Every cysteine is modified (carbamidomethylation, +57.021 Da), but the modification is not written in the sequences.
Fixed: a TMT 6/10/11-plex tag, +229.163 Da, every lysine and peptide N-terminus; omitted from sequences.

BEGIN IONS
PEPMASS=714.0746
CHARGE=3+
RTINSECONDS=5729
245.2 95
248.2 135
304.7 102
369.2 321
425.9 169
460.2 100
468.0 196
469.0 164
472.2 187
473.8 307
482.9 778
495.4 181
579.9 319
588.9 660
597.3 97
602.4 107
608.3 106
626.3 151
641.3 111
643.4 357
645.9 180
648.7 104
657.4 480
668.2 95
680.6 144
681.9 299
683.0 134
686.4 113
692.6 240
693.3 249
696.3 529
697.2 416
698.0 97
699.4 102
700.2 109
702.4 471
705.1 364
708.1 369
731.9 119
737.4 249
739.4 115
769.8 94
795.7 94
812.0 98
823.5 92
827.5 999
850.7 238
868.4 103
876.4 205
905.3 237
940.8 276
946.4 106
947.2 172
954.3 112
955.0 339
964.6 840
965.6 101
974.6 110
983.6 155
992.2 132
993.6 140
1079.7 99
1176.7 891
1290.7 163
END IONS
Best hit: THRLLDLGAGDGEVTK 75%
Fragment assignments:
| m/z | ion |
|---|---|
| 369.2 | b(4)^2 |
| 425.9 | b(5)^2 |
| 460.2 | y(2)-17 or b(11)^3 |
| 468.0 | b(2) or y(7)^2 |
| 645.9 | y(11)^2 |
| 702.4 | y(12)^2 |
| 705.1 | y(4) |
| 708.1 | prec-18^3 |
| 737.4 | b(4) |
| 823.5 | b(14)-18^2 |
| 905.3 | y(15)^2 |
| 1290.7 | y(11) |

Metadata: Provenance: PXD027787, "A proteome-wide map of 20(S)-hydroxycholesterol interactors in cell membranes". Taxon: Mus musculus. Sample details: strain: NIH3T3; material: cell lysate; extract: biotinylated 20(S)-hydroxycholesterol probe pulldown; method: TMT6plex labelling, real-time search. Protein digestion was performed with trypsin. Peptide fragmentation: CID. Fragment masses are of low resolution, good to about 0.5 m/z.